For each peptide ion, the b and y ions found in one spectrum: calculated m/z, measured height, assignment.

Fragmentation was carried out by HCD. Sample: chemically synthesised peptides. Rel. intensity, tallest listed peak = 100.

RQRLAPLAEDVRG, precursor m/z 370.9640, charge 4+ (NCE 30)
221.138	7	b3²⁺
232.140	14	y2
277.680	9	b4²⁺
313.198	100	b5²⁺
331.209	69	y3
361.725	24	b6²⁺
418.267	75	b7²⁺
446.236	36	y4
453.785	31	b8²⁺
518.307	3	b9²⁺
575.278	21	y5
575.820	2	b10²⁺
646.315	11	y6
722.442	2	b6
835.526	1	b7

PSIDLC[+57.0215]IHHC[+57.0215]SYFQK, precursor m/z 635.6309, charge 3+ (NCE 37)
147.113	64	y1
185.092	100	b2
275.171	25	y2
298.176	8	b3
413.203	45	b4
422.240	34	y3
553.745	9	y8²⁺
585.303	9	y4
617.279	31	b10²⁺
660.795	9	b11²⁺
746.845	26	y11²⁺
804.358	31	y12²⁺
832.366	77	y6
904.416	11	y14²⁺
969.425	66	y7
1106.484	45	y8
1379.598	10	y10

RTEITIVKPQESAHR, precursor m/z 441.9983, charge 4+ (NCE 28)
156.593	1	y2²⁺
175.119	8	y1
192.111	1	y3²⁺
235.627	4	y4²⁺
250.645	1	b4²⁺
258.156	3	b2
300.148	1	y5²⁺
301.169	11	b5²⁺
312.178	6	y2
318.170	1	y8³⁺
351.193	2	y9³⁺
383.215	9	y3
387.199	100	b3
388.888	7	y10³⁺
412.704	54	y7²⁺
422.570	4	y11³⁺
470.247	13	y4
476.752	45	y8²⁺
500.283	73	b4
526.286	77	y9²⁺
582.828	58	y10²⁺
599.290	8	y5
601.330	42	b5
633.352	58	y11²⁺
648.370	2	b11²⁺
689.894	1	y12²⁺
714.414	7	b6
727.348	5	y6
813.483	4	b7
824.401	77	y7
952.496	7	y8
1051.564	2	y9

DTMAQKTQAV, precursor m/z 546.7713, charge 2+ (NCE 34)
118.086	50	y1
189.123	57	y2
217.082	100	b2
317.182	9	y3
337.695	1	y6²⁺
348.122	36	b3
373.214	3	y7²⁺
388.684	3	b7²⁺
418.230	10	y4
419.159	27	b4
438.734	5	y8²⁺
452.713	2	b8²⁺
488.232	3	b9²⁺
546.325	78	y5
547.218	6	b5
674.383	41	y6
745.420	75	y7
776.361	15	b7
876.461	20	y8
904.419	13	b8
975.456	7	b9

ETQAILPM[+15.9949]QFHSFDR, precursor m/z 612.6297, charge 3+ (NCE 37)
175.119	57	y1
231.098	3	b2
290.146	3	y2
359.156	6	b3
430.193	5	b4
437.214	11	y3
468.720	5	y7²⁺
524.246	51	y4
542.237	28	y8²⁺
590.764	100	y9²⁺
647.306	16	y10²⁺
661.305	55	y5
808.374	46	y6
936.432	54	y7
1083.468	4	y8
1180.520	20	y9